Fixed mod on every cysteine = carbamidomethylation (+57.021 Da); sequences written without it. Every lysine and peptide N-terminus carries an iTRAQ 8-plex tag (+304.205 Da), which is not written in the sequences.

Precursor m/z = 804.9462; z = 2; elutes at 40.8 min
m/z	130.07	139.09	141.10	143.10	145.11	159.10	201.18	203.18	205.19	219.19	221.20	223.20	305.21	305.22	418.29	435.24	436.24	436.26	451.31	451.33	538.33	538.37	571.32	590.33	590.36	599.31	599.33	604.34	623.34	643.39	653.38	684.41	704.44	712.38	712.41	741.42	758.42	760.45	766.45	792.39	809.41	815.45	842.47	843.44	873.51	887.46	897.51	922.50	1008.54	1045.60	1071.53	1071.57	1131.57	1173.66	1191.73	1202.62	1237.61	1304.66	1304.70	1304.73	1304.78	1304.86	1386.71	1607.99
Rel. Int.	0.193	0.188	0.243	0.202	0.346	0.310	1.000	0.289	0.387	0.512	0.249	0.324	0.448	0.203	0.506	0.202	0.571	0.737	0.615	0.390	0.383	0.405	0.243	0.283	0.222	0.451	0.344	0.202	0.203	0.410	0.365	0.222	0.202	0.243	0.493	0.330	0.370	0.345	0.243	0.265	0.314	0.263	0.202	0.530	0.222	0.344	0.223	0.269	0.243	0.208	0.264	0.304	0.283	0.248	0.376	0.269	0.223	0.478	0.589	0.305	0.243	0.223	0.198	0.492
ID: MYLMLDSK
Posterior probability: 99%
PTMs: only the fixed ones | Calculated mass: 1607.8876 Da | Precursor error: -6.1 ppm | Intensity explained: 20% | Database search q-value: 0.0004 | Organism: Felis catus | Measured neutral mass: 1607.878 Da
Ion assignments:
b1	436.26
b4	843.44
b3	712.41
b2	599.31
y3	653.38
b6	1071.53
a4	815.45
y7	1173.66
a2	571.32
y4	766.45
y5	897.51
a3	684.41

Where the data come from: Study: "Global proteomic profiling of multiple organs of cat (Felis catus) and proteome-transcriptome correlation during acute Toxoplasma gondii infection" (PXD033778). The biological material was derived from Felis catus. The sample: time: 7 days post-infection. Cleavage enzyme: trypsin. The peptides were measured on TripleTOF 5600.